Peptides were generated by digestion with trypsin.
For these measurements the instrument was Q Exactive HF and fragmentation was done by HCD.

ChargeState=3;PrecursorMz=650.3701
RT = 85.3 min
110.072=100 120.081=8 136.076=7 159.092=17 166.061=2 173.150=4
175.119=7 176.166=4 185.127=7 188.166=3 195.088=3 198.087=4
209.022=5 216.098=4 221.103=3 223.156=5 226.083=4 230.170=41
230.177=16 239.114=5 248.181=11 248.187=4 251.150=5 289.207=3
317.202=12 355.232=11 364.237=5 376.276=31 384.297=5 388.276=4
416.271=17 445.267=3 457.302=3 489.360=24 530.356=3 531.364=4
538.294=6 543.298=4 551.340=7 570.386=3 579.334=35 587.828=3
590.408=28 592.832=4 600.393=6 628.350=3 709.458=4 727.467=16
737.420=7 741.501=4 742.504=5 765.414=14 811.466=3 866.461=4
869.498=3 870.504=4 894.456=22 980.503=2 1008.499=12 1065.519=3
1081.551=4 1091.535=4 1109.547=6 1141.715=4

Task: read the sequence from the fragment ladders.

The precursor at m/z 650.3701 with charge 3+ has a neutral mass of 1948.088 Da.

y-ion ladder, read starting at the C-terminus, from H2O plus a proton (19.018):
y1 376.276: +357.258 = K(+229.16)
y2 489.360: +113.084 = L/I
y3 590.408: +101.048 = T
y4 727.467: +137.059 = H
Beyond the last y ion, up to the whole peptide (MH+): 1221.63 = a gap (residues unknown)

b ladder (N-terminus first), start = proton (1.007):
b1 317.202: +316.195 = S with the terminal +229.16
b2 416.271: +99.069 = V
b3 579.334: +163.063 = Y
b4 765.414: +186.080 = W
b5 894.456: +129.042 = E
b6 1008.499: +114.043 = N
b7 1109.547: +101.048 = T

Across the two ladders, b 1109.547 to the complement of y 727.467: 113.09 = L/I

Peptide matched to the spectrum: [TMT6plex]-SVYWENTLHTLK[TMT6plex], computed mass 1948.082 Da. These steps cannot tell L from I.

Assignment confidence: 0.99
Ion assignments: 376.276 = y1 +K[TMT6plex], 489.360 = y2 +L, 590.408 = y3 +T, 727.467 = y4 +H, 364.237 = y4++, 317.202 = b1 +[TMT6plex]-S, 416.271 = b2 +V, 579.334 = b3 +Y, 765.414 = b4 +W, 894.456 = b5 +E, 1008.499 = b6 +N, 1109.547 = b7 +T, 709.458 = y4-H2O, 355.232 = y4-H2O++, 1091.535 = b7-H2O, 289.207 = a1, 388.276 = a2, 551.340 = a3, 737.420 = a4, 866.461 = a5, 980.503 = a6, 1081.551 = a7, 198.087 = NT-H2O internal, 216.098 = NT internal, 221.103 = HT-H2O internal, 223.156 = LH-CO internal, 239.114 = HT internal, 251.150 = LH internal, 110.072 = Imm-H, 136.076 = Imm-Y, 159.092 = Imm-W, 230.170 = tag ion